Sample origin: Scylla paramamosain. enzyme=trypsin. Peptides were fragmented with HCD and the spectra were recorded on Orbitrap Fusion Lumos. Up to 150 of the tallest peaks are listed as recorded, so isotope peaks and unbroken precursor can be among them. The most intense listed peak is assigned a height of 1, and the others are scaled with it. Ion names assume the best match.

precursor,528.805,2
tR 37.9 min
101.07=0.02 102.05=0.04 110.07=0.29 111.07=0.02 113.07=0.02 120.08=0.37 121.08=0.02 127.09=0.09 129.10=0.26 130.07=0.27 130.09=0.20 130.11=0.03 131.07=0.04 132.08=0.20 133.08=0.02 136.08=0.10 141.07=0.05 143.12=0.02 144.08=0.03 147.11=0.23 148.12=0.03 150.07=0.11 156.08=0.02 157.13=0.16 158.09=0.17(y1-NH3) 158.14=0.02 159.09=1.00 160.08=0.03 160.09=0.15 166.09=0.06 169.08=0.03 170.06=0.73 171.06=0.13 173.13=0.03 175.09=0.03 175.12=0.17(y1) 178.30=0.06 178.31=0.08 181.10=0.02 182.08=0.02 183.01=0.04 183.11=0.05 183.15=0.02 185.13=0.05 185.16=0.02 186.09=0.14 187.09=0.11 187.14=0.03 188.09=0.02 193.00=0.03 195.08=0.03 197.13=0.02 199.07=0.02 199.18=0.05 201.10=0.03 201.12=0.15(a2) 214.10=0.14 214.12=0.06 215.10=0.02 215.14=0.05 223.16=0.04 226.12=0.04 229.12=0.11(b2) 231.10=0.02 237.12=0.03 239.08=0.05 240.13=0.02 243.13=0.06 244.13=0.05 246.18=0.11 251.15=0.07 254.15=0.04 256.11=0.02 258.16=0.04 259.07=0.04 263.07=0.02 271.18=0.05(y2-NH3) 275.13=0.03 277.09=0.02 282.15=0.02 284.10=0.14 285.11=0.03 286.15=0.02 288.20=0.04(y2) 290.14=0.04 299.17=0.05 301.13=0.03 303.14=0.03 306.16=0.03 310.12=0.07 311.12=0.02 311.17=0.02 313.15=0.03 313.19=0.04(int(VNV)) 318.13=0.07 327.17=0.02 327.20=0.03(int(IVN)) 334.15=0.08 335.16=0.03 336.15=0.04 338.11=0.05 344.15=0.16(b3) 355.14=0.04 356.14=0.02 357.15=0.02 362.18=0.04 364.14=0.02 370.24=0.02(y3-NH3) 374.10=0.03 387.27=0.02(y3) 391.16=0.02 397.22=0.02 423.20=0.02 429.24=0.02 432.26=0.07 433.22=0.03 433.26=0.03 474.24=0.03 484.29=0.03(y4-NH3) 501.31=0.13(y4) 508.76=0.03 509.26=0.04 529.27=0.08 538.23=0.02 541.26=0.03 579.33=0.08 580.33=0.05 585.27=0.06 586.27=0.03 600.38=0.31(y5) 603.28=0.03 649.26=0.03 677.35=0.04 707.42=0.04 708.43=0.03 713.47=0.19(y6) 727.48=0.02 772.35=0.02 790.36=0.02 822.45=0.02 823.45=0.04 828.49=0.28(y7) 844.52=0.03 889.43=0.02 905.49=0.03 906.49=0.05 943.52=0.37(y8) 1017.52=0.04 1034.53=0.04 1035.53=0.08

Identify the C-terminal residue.
R (arginine).

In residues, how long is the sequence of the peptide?
It has 9 residues.

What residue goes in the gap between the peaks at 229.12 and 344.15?
The two peaks differ by 115.03; this matches aspartate (D), residue mass 115.03.

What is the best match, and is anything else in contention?
IDDIVNVIR (99%)
Apparently also in the isolation window: WNAIEM(ox)DKFWVK (3+), giving y1 147.11, y2 246.18, b2 301.13, y3 432.26, y4 579.33, y5 707.42, y6 822.45